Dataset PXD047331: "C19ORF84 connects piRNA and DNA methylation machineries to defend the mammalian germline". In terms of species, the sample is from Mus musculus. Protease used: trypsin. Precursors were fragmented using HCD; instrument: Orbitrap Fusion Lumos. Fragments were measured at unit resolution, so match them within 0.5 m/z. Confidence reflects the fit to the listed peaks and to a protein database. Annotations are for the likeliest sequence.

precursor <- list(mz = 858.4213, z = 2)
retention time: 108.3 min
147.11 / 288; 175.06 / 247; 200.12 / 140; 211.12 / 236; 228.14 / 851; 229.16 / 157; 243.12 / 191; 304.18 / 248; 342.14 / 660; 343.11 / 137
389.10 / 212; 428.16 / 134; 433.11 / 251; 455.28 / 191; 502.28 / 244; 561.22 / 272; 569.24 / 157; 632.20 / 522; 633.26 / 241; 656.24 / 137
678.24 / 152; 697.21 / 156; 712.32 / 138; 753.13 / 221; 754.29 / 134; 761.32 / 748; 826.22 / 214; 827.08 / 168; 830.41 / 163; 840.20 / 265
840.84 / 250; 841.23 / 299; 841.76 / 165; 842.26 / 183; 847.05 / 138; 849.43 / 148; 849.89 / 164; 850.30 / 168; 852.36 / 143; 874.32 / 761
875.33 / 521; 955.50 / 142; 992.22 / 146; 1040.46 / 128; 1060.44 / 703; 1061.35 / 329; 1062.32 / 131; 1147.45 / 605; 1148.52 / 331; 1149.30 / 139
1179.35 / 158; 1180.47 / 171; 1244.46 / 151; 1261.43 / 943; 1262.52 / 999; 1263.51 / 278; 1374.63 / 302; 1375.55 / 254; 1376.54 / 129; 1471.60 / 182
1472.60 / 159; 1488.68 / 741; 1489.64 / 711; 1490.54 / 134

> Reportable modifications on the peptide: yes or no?
No reportable modification.

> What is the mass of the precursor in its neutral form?
1714.828 Da, where the mass equals 2 times (m/z − 1.00728).

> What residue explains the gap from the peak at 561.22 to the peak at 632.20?
The distance between the peaks is 70.98, which fits the residue mass of alanine (A), 71.04.

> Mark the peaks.
- y1 +R, 175.06
- y2 +E, 304.18
- y3 +E, 433.11
- y4 +Q, 561.22
- y5 +A, 632.20
- y6 +E, 761.32
- y7 +L, 874.32
- y8 +W, 1060.44
- y9 +S, 1147.45
- y10 +N, 1261.43
- y11 +L, 1374.63
- y12 +N, 1488.68
- b2 +VQ, 228.14
- b3 +N, 342.14
- b4 +L, 455.28
- b5 +N, 569.24
- b6 +S, 656.24
- b8 +WL, 955.50
- y10-NH3, 1244.46
- y12-NH3, 1471.60
- b2-NH3, 211.12
- a2, 200.12
- p-H2O^2+, 849.43
- y5 isotope, 633.26
- y7 isotope, 875.33
- y8 isotope, 1061.35
- y9 isotope, 1148.52
- y11 isotope, 1375.55
- y12-NH3 isotope, 1472.60
- y12 isotope, 1489.64

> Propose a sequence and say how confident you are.
VQNLNSWLEAQEER [99%]

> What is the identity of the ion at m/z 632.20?
Peak m/z 632.20 -> y5: the last 5 residues (AQEER), charge 1+.

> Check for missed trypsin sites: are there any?
There are none.